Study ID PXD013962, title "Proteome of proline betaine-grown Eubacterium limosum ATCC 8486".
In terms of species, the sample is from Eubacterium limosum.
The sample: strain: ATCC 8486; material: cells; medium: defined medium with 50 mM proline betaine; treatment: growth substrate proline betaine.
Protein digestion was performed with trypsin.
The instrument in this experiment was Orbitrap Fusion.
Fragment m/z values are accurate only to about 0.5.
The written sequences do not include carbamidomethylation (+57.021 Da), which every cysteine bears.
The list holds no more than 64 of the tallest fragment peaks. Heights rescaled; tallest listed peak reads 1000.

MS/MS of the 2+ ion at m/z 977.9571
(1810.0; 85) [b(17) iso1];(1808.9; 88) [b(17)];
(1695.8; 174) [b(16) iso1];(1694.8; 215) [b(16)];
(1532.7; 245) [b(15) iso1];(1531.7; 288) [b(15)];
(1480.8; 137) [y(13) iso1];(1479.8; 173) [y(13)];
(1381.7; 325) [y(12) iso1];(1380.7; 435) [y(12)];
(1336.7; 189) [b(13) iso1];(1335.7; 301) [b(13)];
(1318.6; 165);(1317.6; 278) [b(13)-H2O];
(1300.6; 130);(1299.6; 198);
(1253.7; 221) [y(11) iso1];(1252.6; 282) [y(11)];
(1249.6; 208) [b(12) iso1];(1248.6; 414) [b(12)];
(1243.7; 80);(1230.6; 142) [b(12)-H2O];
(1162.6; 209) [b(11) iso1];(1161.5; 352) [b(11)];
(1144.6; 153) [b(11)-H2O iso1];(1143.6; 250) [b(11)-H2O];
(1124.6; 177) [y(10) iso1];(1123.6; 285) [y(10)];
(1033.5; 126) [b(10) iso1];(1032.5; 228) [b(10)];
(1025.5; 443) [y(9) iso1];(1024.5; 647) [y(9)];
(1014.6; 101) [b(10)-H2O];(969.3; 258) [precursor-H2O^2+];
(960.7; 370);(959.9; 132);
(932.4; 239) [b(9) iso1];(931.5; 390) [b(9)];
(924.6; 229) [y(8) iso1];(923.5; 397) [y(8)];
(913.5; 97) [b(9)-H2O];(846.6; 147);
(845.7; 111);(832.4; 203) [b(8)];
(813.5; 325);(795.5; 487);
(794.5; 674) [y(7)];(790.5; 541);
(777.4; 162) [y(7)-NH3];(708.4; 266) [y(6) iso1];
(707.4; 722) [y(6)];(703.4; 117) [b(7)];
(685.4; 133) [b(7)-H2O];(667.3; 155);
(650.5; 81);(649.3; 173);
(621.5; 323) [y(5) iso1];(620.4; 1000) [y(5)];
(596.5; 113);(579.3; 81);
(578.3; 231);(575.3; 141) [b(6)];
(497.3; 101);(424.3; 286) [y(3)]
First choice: ASDMAVQEVTESSPVYNK (0.99)
Modified residues: none; Molecular formula: C82H131N21O32S; Theoretical neutral mass: 1953.8990 Da; Share of listed intensity explained: 78%; Bonds covered: 12 of 17; Measured neutral mass: 1953.900 Da; Order not shown by the fragments: A1-A5, P14-V15